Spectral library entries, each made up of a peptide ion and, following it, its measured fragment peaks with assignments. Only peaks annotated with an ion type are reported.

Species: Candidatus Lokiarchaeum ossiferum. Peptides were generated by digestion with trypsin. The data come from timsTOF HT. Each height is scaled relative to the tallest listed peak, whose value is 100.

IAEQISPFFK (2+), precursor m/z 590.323
314.168 11 b(3)
441.253 6 y(3)
442.228 23 b(4)
538.301 47 y(4)
625.334 92 y(5)
738.416 58 y(6)
739.402 6 b(7)
866.482 29 y(7)
978.499 12 y(8)-NH3
995.518 100 y(8)
1066.556 47 y(9)
Confidence: confident

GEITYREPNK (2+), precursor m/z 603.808
261.158 23 y(2)
272.160 35 a(3)
358.212 17 y(3)
401.196 14 b(4)
454.238 28 y(7) 2+
469.242 21 y(4)-H2O
487.253 18 y(4)
501.772 19 y(8)-H2O 2+
510.773 74 y(8) 2+
564.256 13 b(5)
575.303 26 y(9) 2+
594.809 14 precursor-H2O 2+
595.298 33 precursor-NH3 2+
643.352 26 y(5)
720.380 13 b(6)
806.417 52 y(6)
890.424 15 y(7)-NH3
907.468 100 y(7)
1020.555 15 y(8)
1021.553 17 y(8) iso1
Confidence: confident

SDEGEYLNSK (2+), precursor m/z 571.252
203.068 11 b(2)
234.143 5 y(2)
332.107 11 b(3)
348.186 9 y(3)
461.272 13 y(4)
518.173 11 b(5)
527.746 5 y(9) 2+
607.302 7 y(5)-NH3
624.334 86 y(5)
753.380 37 y(6)
793.374 7 y(7)-NH3
810.398 100 y(7)
921.418 14 y(8)-H2O
939.445 60 y(8)
1054.478 6 y(9)
Confidence: confident